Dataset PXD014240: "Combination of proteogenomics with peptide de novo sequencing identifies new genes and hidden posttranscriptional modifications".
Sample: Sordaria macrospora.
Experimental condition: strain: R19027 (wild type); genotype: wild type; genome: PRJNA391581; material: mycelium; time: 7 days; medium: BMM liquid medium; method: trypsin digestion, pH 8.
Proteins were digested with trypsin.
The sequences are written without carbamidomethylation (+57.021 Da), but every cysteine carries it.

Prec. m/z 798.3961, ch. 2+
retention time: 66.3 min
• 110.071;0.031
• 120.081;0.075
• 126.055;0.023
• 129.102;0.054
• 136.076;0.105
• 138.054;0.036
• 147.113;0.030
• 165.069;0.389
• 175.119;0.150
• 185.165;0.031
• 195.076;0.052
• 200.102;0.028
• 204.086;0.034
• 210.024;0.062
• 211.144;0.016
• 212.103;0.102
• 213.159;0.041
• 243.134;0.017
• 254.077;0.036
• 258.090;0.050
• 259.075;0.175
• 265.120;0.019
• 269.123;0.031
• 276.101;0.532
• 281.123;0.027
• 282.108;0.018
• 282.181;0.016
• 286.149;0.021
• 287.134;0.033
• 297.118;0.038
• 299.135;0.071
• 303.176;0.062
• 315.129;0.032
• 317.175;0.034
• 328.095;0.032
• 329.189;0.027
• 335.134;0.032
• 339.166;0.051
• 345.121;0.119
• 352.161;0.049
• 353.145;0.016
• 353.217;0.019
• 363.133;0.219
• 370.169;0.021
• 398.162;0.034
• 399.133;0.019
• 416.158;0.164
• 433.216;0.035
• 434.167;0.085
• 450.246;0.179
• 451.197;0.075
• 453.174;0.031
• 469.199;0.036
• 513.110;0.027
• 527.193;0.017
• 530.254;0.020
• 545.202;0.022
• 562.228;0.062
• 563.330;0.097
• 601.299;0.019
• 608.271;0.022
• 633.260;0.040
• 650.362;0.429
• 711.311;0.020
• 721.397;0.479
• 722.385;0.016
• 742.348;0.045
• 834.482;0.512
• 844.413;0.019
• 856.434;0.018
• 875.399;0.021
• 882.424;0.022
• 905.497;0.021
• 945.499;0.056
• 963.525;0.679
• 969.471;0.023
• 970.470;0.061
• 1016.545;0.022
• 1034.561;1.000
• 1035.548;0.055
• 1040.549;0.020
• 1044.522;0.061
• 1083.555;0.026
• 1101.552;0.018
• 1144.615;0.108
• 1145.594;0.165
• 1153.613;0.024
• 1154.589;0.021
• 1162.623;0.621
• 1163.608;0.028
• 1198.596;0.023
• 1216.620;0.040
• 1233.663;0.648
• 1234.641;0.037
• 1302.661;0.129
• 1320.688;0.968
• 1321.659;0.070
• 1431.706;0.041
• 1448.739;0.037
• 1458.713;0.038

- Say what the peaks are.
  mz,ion
1034.561,y9
1320.688,y12
963.525,y8
1233.663,y11
1162.623,y10
276.101,b2
834.482,y7
721.397,y6
650.362,y5
363.133,b3
450.246,y3
259.075,b2-NH3
1145.594,y10-NH3
416.158,b4-H2O
175.119,y1
345.121,b3-H2O
1144.615,y10-H2O
212.103,b2-CH4SO
563.330,y4
434.167,b4
120.081,imm(F)
299.135,b3-CH4SO
303.176,y2
562.228,b5
258.090,b2-H2O
1216.620,y11-NH3
633.260,b6
1448.739,y13
433.216,y3-NH3
287.134,int QSA
335.134,a3
269.123,int QSA-H2O
200.102,int AQ
1016.545,y9-H2O
545.202,b5-NH3
882.424,b9-CH4SO
286.149,y2-NH3
875.399,b8
370.169,b4-CH4SO
243.134,int EL

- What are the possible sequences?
  M(+15.99)QSAQAELASLFQR
Posterior probability: 99%
Alternatives: n/a

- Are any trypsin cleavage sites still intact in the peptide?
  Missed sites: 0.